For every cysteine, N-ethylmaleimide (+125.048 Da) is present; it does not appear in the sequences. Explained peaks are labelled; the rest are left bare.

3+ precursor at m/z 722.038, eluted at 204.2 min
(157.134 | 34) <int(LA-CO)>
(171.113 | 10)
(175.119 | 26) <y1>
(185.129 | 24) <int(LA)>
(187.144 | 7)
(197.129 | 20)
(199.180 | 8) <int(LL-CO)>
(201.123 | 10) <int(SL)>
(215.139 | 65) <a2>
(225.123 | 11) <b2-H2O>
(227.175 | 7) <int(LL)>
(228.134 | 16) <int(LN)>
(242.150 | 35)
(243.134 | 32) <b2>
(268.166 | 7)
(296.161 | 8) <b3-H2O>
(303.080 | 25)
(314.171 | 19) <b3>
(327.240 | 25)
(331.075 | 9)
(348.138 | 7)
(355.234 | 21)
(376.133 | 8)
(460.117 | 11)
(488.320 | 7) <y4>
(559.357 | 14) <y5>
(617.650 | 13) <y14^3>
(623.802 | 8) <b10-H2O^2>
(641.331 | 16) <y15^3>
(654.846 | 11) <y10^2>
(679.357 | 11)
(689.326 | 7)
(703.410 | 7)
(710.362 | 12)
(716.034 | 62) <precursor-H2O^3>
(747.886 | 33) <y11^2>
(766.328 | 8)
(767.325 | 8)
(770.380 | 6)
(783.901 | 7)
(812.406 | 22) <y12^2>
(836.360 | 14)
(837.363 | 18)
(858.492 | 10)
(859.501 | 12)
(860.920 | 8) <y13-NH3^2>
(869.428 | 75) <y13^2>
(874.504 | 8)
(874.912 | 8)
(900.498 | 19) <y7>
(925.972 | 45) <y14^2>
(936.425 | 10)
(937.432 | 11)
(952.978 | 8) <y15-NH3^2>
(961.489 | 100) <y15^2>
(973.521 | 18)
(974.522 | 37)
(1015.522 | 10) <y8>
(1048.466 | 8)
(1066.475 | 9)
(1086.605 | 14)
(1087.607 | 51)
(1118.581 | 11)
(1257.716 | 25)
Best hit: ELALNEWRHDCLASLLR [99%]
Molecular formula: C95H150N28O28S | Monoisotopic mass: 2163.0895 Da | Backbone bonds with an ion: 11 of 16 | From protein: Ubiquitin carboxyl-terminal hydrolase puf (puf, Q9VC56) | Protein's organism: Drosophila melanogaster

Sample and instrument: The sample originates from Drosophila melanogaster. Sample details: strain: S2R+; material: cells; genotype: control knockdown (lacZ dsRNA). Protease for the digest: trypsin. Instrument: Q Exactive Plus, HCD.